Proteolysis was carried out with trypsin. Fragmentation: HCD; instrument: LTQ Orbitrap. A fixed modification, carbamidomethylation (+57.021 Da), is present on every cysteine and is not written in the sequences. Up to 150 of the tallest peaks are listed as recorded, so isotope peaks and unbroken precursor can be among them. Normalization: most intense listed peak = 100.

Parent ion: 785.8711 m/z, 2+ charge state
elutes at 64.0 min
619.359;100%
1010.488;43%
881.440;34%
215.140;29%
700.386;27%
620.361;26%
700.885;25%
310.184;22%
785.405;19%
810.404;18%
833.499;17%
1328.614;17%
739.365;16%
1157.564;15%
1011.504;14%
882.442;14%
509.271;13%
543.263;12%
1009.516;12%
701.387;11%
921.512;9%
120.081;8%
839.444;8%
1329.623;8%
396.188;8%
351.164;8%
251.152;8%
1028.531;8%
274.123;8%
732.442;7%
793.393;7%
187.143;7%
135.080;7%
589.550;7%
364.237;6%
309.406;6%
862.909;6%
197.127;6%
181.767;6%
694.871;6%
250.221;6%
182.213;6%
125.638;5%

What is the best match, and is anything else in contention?
ELGNFEAATESFQK
Reliability: firm, 99%

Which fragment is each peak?
ion	m/z
imm F	120.08
a2	215.14
b4-H2O	396.19
y4	509.27
b5-H2O	543.26
y6	739.37
y7	810.40
y8	881.44
y8 isotope	882.44
y9	1010.49
y10	1157.56
y12	1328.61
y12 isotope	1329.62

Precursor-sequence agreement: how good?
By calculation the m/z is 785.8728, which means an error of -2.2 ppm.

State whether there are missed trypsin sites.
The peptide contains none.